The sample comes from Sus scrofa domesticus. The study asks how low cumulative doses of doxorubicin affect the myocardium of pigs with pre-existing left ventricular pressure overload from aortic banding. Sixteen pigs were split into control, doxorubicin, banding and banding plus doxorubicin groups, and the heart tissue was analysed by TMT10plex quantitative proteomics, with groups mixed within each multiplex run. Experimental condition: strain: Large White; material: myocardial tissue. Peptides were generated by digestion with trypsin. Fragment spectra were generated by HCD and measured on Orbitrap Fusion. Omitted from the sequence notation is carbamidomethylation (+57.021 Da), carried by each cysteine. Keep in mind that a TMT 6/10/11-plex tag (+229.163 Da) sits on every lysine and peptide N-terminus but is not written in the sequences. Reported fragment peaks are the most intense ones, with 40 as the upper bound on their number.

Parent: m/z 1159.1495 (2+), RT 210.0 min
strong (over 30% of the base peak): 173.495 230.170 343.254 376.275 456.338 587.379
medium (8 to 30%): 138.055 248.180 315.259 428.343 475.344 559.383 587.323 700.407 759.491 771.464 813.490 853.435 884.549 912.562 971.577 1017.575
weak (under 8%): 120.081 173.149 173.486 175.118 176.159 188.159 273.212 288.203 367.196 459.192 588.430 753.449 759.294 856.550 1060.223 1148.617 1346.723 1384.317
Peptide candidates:
1. ILMPSLSPTMEEGNIVK	99%
Modifications: only the fixed ones
Elemental formula: C97[13C]8H179N21[15N]2O30S2
Share of listed intensity explained: 69%
Order taken from the database: P4-S5, P8-T9, G13-N14
Peak identities: y1 +K at 376.275, y2 +V at 475.344, y3 +I at 588.430, y5 +GN at 759.491, y7 +EE at 1017.575, y8 +M at 1148.617, y10 +PT at 1346.723, b1 +I at 343.254, b2 +L at 456.338, b3 +M at 587.379, b5 +PS at 771.464, b6 +L at 884.549, b7 +S at 971.577, b5-H2O at 753.449, a1 at 315.259, a2 at 428.343, a3 at 559.383, a6 at 856.550, int. PTME at 459.192, whole tag at 230.170